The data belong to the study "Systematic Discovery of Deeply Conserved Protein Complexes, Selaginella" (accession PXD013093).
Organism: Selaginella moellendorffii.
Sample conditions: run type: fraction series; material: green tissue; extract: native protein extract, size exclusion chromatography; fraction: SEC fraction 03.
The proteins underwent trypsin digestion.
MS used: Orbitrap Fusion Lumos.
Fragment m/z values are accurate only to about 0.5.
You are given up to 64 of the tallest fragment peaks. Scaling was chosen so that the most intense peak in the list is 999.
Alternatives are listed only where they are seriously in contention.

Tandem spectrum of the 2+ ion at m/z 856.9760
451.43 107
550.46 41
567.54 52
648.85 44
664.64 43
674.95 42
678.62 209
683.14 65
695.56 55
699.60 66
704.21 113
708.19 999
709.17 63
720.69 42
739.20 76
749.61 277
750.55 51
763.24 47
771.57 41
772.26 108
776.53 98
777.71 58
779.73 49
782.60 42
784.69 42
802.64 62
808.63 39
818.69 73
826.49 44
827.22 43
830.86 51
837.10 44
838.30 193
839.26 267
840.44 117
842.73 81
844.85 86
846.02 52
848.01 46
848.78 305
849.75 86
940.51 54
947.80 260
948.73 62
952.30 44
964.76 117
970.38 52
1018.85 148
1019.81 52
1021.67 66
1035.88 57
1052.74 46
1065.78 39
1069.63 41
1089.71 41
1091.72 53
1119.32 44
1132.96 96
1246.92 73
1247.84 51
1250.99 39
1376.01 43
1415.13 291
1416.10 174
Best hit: LGQPANNAVVAQVLYR, 0.99
Mods: none
Formula: C76H125N23O22
Calculated mass: 1711.9370 Da
Mass error: +0.3 ppm
Intensity explained: 51%
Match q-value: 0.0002
Stretches of unproven order: L1-G2, P4-A5, Y15-R16
Identified fragments:
451.43 107 y3
550.46 41 y4
567.54 52 none
648.85 44 none
664.64 43 none
674.95 42 none
678.62 209 y5
683.14 65 none
695.56 55 b7
699.60 66 none
704.21 113 none
708.19 999 y13++
709.17 63 none
720.69 42 none
739.20 76 none
749.61 277 y6
750.55 51 y6 13C
763.24 47 none
771.57 41 none
772.26 108 y14++
776.53 98 none
777.71 58 none
779.73 49 none
782.60 42 none
784.69 42 none
802.64 62 none
808.63 39 none
818.69 73 none
826.49 44 none
827.22 43 none
830.86 51 none
837.10 44 none
838.30 193 none
839.26 267 none
840.44 117 none
842.73 81 none
844.85 86 none
846.02 52 none
848.01 46 none
848.78 305 none
849.75 86 none
940.51 54 none
947.80 260 y8
948.73 62 y8 13C
952.30 44 none
964.76 117 b10
970.38 52 none
1018.85 148 y9
1019.81 52 y9 13C
1021.67 66 none
1035.88 57 b11
1052.74 46 none
1065.78 39 none
1069.63 41 none
1089.71 41 none
1091.72 53 none
1119.32 44 none
1132.96 96 y10
1246.92 73 y11
1247.84 51 y11 13C
1250.99 39 none
1376.01 43 b14
1415.13 291 y13
1416.10 174 y13 13C